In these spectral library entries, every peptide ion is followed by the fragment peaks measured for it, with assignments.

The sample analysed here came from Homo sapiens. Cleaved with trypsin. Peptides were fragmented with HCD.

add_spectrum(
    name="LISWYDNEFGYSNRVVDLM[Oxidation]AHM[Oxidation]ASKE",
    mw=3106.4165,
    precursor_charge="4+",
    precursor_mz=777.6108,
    mz=[110.072, 115.050, 120.081, 129.102, 130.065, 132.081, 136.076, 148.060, 159.092, 187.086, 199.180, 201.123, 227.175, 230.077, 244.093, 246.123, 274.118, 276.155, 279.097, 296.196, 314.207, 322.155, 359.119, 393.140, 434.224, 437.182, 472.290, 482.276, 522.182, 525.241, 552.206, 581.259, 617.325, 696.327, 718.320, 789.353, 815.700, 828.410, 848.719, 860.410, 864.381, 870.052, 891.434, 897.425, 906.454, 938.455, 941.941, 961.431, 970.453, 985.470, 1011.990, 1043.989, 1049.475, 1076.508, 1100.501, 1108.506, 1133.531, 1164.506, 1165.526, 1191.048, 1223.050, 1224.528, 1272.584, 1304.584],
    ab=[3, 6, 8, 9, 6, 12, 24, 5, 23, 14, 100, 4, 35, 7, 5, 48, 56, 4, 6, 4, 12, 7, 6, 4, 3, 5, 3, 4, 5, 4, 3, 4, 3, 3, 5, 5, 4, 4, 4, 7, 4, 8, 3, 3, 3, 15, 4, 6, 19, 4, 12, 17, 5, 4, 4, 5, 5, 4, 7, 8, 10, 3, 11, 11],
    ann=["imm(H)", "", "imm(F)", "", "", "", "imm(Y)", "y1", "imm(W)", "", "a2", "int. IS", "b2", "int. DN", "int. NE", "int. SW-CO", "int. SW", "y2", "int. YD", "b3-H2O", "b3", "", "int. DNE", "int. YDN", "y4", "int. SWY", "", "b4-H2O", "int. YDNE", "y9++", "int. SWYD", "y5", "", "y18+++", "y6", "y7", "y21+++", "y15-CH4SO++", "", "y15++", "", "y22+++", "", "", "", "y17-CH4SO++", "y16++", "", "y17++", "y9-CH4SO", "y18-CH4SO++", "y18++", "y9", "y19-CH4SO++", "y10-CH4SO", "y19++", "y20-CH4SO++", "y10", "y20++", "y21-CH4SO++", "y21++", "", "y22-CH4SO++", "y22++"]
)
Confidence: confident, 99%

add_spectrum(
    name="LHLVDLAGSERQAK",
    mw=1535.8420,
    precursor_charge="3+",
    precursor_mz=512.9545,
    mz=[110.071, 120.081, 129.102, 130.086, 136.076, 147.113, 166.061, 173.128, 178.134, 185.165, 201.123, 213.160, 215.103, 218.150, 223.155, 229.118, 234.123, 251.150, 300.155, 328.186, 332.209, 359.696, 364.234, 384.211, 388.207, 399.225, 413.283, 423.724, 465.244, 469.253, 469.589, 475.259, 480.266, 501.277, 502.311, 507.285, 537.780, 575.310, 578.329, 587.314, 589.307, 629.292, 631.353, 635.351, 639.332, 643.857, 646.367, 647.306, 648.335, 649.368, 674.391, 691.414, 712.385, 718.380, 757.394, 758.384, 775.404, 829.418, 831.426, 846.441, 959.526, 1074.551, 1140.603, 1173.632],
    ab=[33, 3, 21, 10, 4, 16, 33, 2, 11, 21, 6, 10, 4, 3, 31, 4, 30, 100, 3, 27, 3, 3, 23, 2, 9, 3, 3, 11, 6, 3, 3, 80, 23, 6, 5, 3, 23, 4, 18, 40, 16, 4, 5, 2, 5, 58, 4, 4, 2, 3, 4, 10, 7, 8, 4, 7, 45, 4, 2, 33, 8, 22, 2, 3],
    ann=["imm(H)", "", "y1-H2O", "y1-NH3", "", "y1", "", "", "", "int. LV-CO", "y2-NH3", "int. LV", "int. VD", "y2", "a2", "int. DL", "", "b2", "int. DLA", "int. LVD", "", "y6++", "b3", "", "y7++", "int. VDLA", "", "y8++", "int. HLVD", "", "", "y13+++", "y9++", "", "y4", "", "y10++", "", "b5", "y11++", "", "", "y5", "", "", "y12++", "", "", "", "", "", "b6", "y13++", "y6", "y7-H2O", "y7-NH3", "y7", "y8-NH3", "", "y8", "y9", "y10", "", ""]
)
Confidence: confident, 99%